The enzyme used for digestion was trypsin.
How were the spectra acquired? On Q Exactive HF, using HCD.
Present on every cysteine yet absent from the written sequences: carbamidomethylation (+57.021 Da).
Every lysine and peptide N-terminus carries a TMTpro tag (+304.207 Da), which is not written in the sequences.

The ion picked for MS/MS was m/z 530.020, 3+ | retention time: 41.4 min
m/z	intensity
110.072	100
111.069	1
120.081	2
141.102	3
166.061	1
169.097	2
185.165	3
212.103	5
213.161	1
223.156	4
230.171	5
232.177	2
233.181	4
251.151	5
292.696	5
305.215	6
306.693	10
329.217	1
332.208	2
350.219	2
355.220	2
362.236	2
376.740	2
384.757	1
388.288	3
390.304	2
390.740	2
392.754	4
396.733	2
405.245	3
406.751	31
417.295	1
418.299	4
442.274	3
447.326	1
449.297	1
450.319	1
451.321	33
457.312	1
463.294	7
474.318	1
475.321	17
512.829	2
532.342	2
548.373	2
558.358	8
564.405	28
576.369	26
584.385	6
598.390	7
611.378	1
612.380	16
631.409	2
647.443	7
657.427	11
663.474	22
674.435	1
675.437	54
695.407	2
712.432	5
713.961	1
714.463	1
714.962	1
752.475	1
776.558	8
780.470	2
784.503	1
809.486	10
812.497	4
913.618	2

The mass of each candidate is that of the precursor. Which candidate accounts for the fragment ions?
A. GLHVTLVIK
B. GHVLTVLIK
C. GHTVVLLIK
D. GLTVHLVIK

Candidate D.

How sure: 99%
Peak annotations: 451.321 [y1], 564.405 [y2], 663.474 [y3], 776.558 [y4], 913.618 [y5], 457.312 [y5++], 362.236 [b1], 475.321 [b2], 576.369 [b3], 675.437 [b4], 812.497 [b5], 406.751 [b5++], 463.294 [b6++], 512.829 [b7++], 558.358 [b3-H2O], 657.427 [b4-H2O], 447.326 [a2], 548.373 [a3], 647.443 [a4], 784.503 [a5], 185.165 [internal-LV-CO], 213.161 [internal-LV], 223.156 [internal-HL-CO], 251.151 [internal-HL], 350.219 [internal-VHL], 110.072 [immonium H], 305.215 [whole tag]